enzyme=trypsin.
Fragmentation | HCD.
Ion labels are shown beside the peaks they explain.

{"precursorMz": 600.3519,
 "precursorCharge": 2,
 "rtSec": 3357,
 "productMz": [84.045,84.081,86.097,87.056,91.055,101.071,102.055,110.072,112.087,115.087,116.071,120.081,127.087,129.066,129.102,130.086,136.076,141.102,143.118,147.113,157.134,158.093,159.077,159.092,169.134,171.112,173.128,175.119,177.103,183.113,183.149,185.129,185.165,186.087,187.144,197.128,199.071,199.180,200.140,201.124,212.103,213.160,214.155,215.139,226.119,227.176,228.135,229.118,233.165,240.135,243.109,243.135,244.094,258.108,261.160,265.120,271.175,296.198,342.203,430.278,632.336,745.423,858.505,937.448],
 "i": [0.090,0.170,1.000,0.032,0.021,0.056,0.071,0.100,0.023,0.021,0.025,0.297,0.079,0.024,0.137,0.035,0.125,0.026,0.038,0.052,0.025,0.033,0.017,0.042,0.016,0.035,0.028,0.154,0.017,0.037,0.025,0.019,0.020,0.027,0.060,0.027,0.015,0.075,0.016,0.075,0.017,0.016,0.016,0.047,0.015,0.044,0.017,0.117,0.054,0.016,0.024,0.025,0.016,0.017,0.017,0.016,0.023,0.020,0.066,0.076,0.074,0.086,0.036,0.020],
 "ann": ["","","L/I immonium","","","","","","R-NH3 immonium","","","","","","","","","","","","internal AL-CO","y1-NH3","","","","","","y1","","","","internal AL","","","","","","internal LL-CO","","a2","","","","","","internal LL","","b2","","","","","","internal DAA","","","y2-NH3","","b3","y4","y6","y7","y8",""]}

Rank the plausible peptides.
1) LDLLLSDAALR: 0.98